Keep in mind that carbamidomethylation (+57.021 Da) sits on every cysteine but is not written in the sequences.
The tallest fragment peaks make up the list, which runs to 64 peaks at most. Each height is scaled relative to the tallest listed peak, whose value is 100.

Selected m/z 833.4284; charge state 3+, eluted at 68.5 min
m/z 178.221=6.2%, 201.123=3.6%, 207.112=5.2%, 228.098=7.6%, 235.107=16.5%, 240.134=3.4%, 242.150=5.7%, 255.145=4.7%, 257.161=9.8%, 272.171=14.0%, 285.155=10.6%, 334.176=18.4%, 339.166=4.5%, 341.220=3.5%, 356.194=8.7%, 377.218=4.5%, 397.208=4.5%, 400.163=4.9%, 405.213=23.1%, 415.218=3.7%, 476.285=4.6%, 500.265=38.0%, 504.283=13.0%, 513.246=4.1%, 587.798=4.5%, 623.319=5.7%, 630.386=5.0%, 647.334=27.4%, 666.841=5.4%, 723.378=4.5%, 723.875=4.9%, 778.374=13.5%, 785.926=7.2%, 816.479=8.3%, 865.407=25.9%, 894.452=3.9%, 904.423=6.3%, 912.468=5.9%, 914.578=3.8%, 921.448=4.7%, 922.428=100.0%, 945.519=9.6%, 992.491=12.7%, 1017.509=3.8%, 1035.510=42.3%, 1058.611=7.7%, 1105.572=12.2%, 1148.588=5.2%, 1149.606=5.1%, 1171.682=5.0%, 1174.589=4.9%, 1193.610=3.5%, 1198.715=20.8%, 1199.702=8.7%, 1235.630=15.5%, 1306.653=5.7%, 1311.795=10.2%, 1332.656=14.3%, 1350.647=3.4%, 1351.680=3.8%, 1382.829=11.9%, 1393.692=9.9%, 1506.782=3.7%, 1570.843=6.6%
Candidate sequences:
* YAVAVGSLCALSASLLGSMFPMPR	near certain, 99%
Modifications: only the fixed ones
Formula: C111H180N28O31S3
Monoisotopic mass: 2497.2531 Da
Mass error: +4.1 ppm
Intensity explained: 67%
Backbone bonds with an ion: 17 of 23
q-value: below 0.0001
Species: Homo sapiens
Stretches of unproven order: Y1-A2, G6-C9, P21-M22, P23-R24
Fragment assignments: 201.123 = internal SL, 207.112 = a2+, 235.107 = b2+, 242.150 = internal AVA, 255.145 = y2-NH3+, 272.171 = y2+, 334.176 = b3+, 341.220 = internal AVAV, 377.218 = a4+, 405.213 = b4+, 476.285 = a5+, 500.265 = y4+, 504.283 = b5+, 647.334 = y5+, 778.374 = y6+, 865.407 = y7+, 904.423 = y8-H2O+, 921.448 = b9+, 922.428 = y8+, 992.491 = b10+, 1017.509 = y9-H2O+, 1035.510 = y9+, 1105.572 = b11+, 1148.588 = y10+, 1174.589 = b12-H2O+, 1235.630 = y11+, 1306.653 = y12+, 1332.656 = b14-H2O+, 1393.692 = y13+, 1506.782 = y14+

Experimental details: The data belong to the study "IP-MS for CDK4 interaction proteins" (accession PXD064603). The sample analysed here came from Homo sapiens. The sample: strain: HEK-293T; material: cells; genotype: Flag-CDK4 overexpression; treatment: anti-Flag immunoprecipitation; time: 48 h after transfection; extract: Flag M2-agarose pull-down, SDS-PAGE. Digestion protease: trypsin. Instrument: Orbitrap Fusion Lumos, HCD.